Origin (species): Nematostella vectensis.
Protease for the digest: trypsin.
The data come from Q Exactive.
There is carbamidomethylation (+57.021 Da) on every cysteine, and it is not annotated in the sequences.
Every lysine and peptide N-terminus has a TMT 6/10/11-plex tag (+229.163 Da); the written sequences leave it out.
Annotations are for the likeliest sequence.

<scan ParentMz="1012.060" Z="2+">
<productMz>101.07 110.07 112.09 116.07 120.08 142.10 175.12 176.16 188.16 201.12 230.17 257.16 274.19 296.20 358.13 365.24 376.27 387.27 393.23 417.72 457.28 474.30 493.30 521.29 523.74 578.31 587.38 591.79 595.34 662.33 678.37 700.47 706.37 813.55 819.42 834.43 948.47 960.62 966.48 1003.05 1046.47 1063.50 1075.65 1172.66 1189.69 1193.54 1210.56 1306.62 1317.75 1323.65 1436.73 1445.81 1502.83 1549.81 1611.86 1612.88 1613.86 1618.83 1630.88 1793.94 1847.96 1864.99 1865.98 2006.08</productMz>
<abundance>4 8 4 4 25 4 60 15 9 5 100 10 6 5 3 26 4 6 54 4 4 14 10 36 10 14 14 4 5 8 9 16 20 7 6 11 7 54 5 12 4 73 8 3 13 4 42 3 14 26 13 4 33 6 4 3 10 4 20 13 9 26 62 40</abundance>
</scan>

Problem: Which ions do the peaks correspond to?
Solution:
- 175.12: y1+
- 274.19: y2+
- 387.27: y3+
- 474.30: y4+
- 587.38: y5+
- 700.47: y6+
- 813.55: y7+
- 960.62: y8+
- 1075.65: y9+
- 1189.69: y10+
- 1317.75: y11+
- 1445.81: y12+
- 1502.83: y13+
- 1630.88: y14+
- 393.23: b1+
- 521.29: b2+
- 578.31: b3+
- 706.37: b4+
- 834.43: b5+
- 948.47: b6+
- 1063.50: b7+
- 1210.56: b8+
- 1323.65: b9+
- 1436.73: b10+
- 1549.81: b11+
- 257.16: y2-NH3+
- 457.28: y4-NH3+
- 1172.66: y10-NH3+
- 1612.88: y14-H2O+
- 1613.86: y14-NH3+
- 1046.47: b7-NH3+
- 1193.54: b8-NH3+
- 1306.62: b9-NH3+
- 1618.83: b12-H2O+
- 365.24: a1+
- 493.30: a2+
- 678.37: a4+
- 1003.05: parent-H2O++
- 201.12: int LS
- 358.13: int QND
- 101.07: Imm-Q
- 112.09: Imm-R-NH3
- 120.08: Imm-F
- 230.17: whole tag

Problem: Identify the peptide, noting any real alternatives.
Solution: YQGQQNDFIILSLVR
Match probability: 0.99
Lower-ranked matches: none in contention

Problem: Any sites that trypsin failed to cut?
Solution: No, none.

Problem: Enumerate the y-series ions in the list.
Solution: y1, y2, y3, y4, y5, y6, y7, y8, y9, y10, y11, y12, y13 and y14.